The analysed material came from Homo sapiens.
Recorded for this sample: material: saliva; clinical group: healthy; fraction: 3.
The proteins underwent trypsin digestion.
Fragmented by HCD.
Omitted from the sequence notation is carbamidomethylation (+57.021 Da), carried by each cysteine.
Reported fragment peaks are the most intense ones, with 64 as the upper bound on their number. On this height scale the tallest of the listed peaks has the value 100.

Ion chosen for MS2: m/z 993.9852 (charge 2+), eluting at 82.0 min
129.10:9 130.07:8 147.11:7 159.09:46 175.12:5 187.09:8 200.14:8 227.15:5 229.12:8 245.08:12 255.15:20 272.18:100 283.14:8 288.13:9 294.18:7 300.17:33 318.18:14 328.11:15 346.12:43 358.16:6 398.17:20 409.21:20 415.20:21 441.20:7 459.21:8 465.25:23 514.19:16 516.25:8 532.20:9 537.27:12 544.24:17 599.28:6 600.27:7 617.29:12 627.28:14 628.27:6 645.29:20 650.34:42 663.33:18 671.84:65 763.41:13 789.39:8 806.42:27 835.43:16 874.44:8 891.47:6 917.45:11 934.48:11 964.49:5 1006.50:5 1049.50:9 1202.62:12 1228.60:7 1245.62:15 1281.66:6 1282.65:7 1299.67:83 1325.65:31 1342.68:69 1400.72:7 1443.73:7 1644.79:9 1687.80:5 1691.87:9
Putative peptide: WIDETPPVDQPSR[+0.9840]FGNK (55%) or WIDETPPVDQPSRFGN[+0.9840]K (45%)
From protein: Serine/threonine-protein phosphatase 2A activator (PTPA, Q15257)
Protein positions: 122-138
Organism: Homo sapiens
Observed mass: 1985.956 Da
Peak assignments for the leading candidate: 129.10 (y1-H2O), 147.11 (y1), 159.09 (W immonium), 229.12 (internal ID), 245.08 (internal DE), 272.18 (a2), 294.18 (internal PPV), 300.17 (b2), 318.18 (y3), 328.11 (internal DET-H2O), 346.12 (internal DET), 358.16 (internal IDE), 409.21 (internal PPVD), 415.20 (b3), 459.21 (internal IDET), 465.25 (y4), 516.25 (y9-H2O(2+)), 537.27 (internal PPVDQ), 544.24 (b4), 617.29 (a5), 627.28 (b5-H2O), 645.29 (b5), 663.33 (y12-NH3(2+)), 671.84 (y12(2+)), 789.39 (y7-NH3), 806.42 (y7), 917.45 (y8-NH3), 934.48 (y8), 1049.50 (y9), 1228.60 (y11-NH3), 1245.62 (y11), 1325.65 (y12-NH3), 1342.68 (y12), 1443.73 (y13), 1687.80 (y15)